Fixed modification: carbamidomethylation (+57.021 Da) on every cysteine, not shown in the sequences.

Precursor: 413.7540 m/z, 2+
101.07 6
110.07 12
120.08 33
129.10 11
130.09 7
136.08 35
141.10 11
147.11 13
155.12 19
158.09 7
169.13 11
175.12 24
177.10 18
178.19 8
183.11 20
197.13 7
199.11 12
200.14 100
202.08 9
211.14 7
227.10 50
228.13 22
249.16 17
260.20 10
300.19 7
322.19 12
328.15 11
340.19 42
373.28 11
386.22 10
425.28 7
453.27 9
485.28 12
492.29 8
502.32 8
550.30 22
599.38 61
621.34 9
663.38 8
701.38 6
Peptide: NIPEILK [99%]
Elemental formula: C38H67N9O11; Calculated monoisotopic mass: 825.4960 Da; Precursor mass error: -3.1 ppm; Bond coverage: 5 of 6; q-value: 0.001; Protein: Intermembrane lipid transfer protein VPS13C (VPS13C, Q709C8); Location: 548-554; Organism: Homo sapiens; Measured neutral mass: 825.493 Da
Peak labels:
a2 200.14
y5 599.38
int. IPE 340.19
b2 228.13
y1 147.11
y3 373.28
y1-H2O 129.10
y2 260.20
int. IPEI 453.27
y4 502.32
y1-NH3 130.09
y5++ 300.19

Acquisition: The material is from Homo sapiens. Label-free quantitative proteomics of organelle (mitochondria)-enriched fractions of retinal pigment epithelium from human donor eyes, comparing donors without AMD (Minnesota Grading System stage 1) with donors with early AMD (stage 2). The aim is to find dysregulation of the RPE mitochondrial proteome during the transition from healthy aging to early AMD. Sample details: material: retinal pigment epithelium, organelle-enriched fraction; clinical group: early AMD (Minnesota Grading System stage 2). The protein sample was treated with trypsin for digestion. MS instrument: Orbitrap Fusion Lumos.